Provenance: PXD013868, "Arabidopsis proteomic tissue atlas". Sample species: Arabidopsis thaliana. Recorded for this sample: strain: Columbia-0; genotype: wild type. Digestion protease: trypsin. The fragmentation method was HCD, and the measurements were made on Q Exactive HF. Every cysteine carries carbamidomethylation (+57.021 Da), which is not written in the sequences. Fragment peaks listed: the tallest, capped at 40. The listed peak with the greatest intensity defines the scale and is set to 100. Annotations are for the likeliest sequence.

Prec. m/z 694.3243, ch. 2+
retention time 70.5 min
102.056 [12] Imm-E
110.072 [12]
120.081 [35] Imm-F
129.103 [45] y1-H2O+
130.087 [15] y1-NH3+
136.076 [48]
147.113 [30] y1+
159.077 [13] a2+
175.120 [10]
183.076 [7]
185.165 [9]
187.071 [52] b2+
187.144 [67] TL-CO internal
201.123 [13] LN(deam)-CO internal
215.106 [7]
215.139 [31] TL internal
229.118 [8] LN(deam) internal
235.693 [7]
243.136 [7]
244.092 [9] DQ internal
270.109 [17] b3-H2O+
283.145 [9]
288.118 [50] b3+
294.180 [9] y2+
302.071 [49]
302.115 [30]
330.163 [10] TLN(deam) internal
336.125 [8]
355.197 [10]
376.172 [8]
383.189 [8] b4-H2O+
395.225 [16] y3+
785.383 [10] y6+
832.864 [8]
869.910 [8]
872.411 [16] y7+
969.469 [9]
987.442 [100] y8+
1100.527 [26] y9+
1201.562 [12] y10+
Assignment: GETLN(deam)SDQFTFK
Chance of being right: 99%
Alternatives: none found
Modified residues: deamidation on N5
Calculated mass: 1386.6303 Da
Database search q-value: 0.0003
Precursor neutral mass: 1386.634 Da